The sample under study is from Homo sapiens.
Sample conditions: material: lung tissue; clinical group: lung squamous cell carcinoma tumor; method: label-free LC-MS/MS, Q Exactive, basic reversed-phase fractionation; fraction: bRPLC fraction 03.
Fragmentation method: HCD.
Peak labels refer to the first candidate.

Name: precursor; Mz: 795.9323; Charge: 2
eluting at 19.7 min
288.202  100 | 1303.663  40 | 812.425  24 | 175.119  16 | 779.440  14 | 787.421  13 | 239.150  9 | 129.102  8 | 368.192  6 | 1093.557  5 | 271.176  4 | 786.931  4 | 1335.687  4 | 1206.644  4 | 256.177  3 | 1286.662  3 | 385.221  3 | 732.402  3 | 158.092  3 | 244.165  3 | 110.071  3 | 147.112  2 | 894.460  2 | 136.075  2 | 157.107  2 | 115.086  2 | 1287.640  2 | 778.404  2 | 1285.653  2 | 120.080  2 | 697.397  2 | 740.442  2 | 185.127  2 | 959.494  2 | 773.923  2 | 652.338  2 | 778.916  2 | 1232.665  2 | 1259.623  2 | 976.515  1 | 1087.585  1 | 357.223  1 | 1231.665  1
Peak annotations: [(120.08, "immonium F"), (157.11, "y1-H2O"), (158.09, "y1-NH3"), (175.12, "y1"), (185.13, "internal IA"), (239.15, "b2-NH3"), (256.18, "b2"), (271.18, "y2-NH3"), (288.20, "y2"), (357.22, "a3"), (368.19, "b3-NH3"), (385.22, "b3"), (652.34, "b11 2+"), (697.40, "b6"), (779.44, "y6"), (786.93, "p-H2O 2+"), (787.42, "p-NH3 2+"), (812.43, "b7"), (894.46, "y7"), (959.49, "b8"), (1087.59, "b9"), (1093.56, "y9"), (1206.64, "y10"), (1285.65, "b11-H2O"), (1303.66, "b11"), (1335.69, "y11")]
Proposed sequence: VREIAQDFKTDLR (almost certain)
Molecular formula: C69H115N21O22; Calculated monoisotopic mass: 1589.8526 Da; Share of listed intensity explained: 87%; Bonds covered: 9 of 12; Observed mass: 1589.850 Da